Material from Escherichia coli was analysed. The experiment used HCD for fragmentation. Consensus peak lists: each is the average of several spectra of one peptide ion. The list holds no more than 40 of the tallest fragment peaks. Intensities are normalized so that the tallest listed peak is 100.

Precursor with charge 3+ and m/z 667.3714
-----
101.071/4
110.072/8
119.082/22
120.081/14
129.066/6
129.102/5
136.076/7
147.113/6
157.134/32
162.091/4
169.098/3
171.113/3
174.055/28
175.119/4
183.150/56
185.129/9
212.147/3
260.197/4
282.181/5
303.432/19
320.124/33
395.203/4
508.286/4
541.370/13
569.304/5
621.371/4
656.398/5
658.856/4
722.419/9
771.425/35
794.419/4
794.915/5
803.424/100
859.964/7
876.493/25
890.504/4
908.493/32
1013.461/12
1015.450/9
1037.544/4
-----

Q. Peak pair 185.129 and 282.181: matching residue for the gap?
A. The distance between the peaks is 97.052, which fits the residue mass of proline (P), 97.053.

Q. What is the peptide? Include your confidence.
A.
* AIPLPSRIDM[Oxidation]PATLLYGR (secure)

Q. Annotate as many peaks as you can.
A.
136.076	immonium Y
157.134	a2
169.098	int PA
175.119	y1
185.129	b2
282.181	b3
395.203	y3
508.286	y4
569.304	int PSRID
621.371	y5
722.419	y6
859.964	y15(2+)
876.493	y16-CH4SO(2+)
890.504	y8
908.493	y16(2+)
1037.544	y9

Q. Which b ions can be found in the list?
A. b2 and b3.